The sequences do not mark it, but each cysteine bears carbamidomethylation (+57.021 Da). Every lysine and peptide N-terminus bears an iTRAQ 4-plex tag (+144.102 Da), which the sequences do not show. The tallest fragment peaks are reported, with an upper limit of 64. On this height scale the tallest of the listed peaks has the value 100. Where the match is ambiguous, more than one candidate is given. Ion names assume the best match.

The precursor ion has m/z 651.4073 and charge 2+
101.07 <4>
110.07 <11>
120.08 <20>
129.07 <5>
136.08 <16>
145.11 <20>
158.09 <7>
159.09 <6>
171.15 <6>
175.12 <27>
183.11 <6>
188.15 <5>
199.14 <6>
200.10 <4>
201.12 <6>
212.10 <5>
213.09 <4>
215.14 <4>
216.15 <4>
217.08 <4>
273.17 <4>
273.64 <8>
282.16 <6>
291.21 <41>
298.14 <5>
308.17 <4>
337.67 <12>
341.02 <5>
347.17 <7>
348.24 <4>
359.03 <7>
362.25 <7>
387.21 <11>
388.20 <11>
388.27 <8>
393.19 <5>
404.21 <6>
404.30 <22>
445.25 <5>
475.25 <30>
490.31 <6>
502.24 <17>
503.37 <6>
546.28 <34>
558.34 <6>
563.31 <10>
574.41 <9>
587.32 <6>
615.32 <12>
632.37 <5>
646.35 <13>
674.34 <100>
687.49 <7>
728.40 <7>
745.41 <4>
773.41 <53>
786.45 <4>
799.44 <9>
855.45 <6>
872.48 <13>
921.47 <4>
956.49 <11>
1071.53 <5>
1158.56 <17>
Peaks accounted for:
- 145.11: cleaved tag
- 188.15: a1
- 216.15: b1
- 273.17: b2
- 291.21: y1
- 388.20: b3
- 404.30: y2
- 502.24: b4
- 503.37: y3
- 574.41: y4
- 587.32: a5
- 615.32: b5
- 687.49: y5
- 728.40: b6
- 799.44: b7
Proposed sequence: AGDNILAVLK (prob. 0.99)
PTMs: only the fixed ones; Share of listed intensity explained: 24%; Backbone bonds with an ion: 9 of 9; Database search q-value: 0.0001; Protein match: Endoplasmic reticulum metallopeptidase 1 (Ermp1, Q3UVK0); Precursor neutral mass: 1300.800 Da; Residues the ladder does not order: none

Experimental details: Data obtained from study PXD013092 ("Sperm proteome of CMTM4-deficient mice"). This sample is of Mus musculus origin. Sample conditions: material: sperm; itraq mix: Cmtm4 knockout and wild type. Cleavage enzyme: trypsin. The spectra were recorded on Q Exactive.